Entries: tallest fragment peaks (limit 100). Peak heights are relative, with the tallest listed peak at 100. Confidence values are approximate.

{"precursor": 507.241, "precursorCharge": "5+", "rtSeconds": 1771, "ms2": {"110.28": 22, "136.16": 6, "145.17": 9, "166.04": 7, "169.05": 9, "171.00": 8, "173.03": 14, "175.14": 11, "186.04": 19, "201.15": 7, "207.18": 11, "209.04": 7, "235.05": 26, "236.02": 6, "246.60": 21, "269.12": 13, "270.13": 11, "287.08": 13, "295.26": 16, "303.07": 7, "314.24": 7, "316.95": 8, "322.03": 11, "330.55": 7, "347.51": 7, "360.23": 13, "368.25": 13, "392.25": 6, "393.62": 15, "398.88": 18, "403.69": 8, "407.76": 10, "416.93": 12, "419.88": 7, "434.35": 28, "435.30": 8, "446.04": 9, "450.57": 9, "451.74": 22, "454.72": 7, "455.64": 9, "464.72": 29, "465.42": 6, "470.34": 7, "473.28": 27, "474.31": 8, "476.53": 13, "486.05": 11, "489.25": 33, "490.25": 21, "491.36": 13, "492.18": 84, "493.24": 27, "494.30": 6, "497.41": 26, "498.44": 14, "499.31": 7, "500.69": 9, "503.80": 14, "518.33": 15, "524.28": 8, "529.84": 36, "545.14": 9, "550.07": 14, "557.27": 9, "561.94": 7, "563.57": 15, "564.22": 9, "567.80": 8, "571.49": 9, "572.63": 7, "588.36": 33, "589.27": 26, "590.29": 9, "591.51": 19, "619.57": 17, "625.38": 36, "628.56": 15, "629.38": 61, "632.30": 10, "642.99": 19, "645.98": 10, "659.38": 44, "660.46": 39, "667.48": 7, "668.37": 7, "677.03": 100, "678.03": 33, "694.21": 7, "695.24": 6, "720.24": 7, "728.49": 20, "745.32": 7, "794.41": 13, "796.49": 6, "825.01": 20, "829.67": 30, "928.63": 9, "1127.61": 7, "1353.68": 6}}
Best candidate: YRGDPATANPHPEGSDAHAVWQR
How sure: high
Alternative assignments: n/a
Modifications: none
Molecular formula: C109H158N36O35
Neutral mass: 2531.169 Da
Interpreted peaks:
  677.03 y12++
  492.18 b4
  659.38 y5
  529.84 y14+++
  625.38 b18+++ or y17+++
  588.36 y4
  489.25 y3
  434.35 y7++
  493.24 b4 M+1
  497.41 y13+++
  451.74 y12+++
  246.60 b4++
  398.88 y6++
  628.56 y11++
  503.80 prec-H2O^5
  416.93 b8++
  175.14 y1
  632.30 a6
  745.32 y13++
  796.49 y6

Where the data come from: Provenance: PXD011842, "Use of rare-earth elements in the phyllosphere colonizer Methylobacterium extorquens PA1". The sample material stems from Methylorubrum extorquens PA1. The sample: strain: PA1; material: bacterial cells; setting: in planta (Arabidopsis thaliana phyllosphere). Enzyme: trypsin. Which instrument and fragmentation? Orbitrap Fusion and HCD. Fragments were measured at unit resolution, so match them within 0.5 m/z.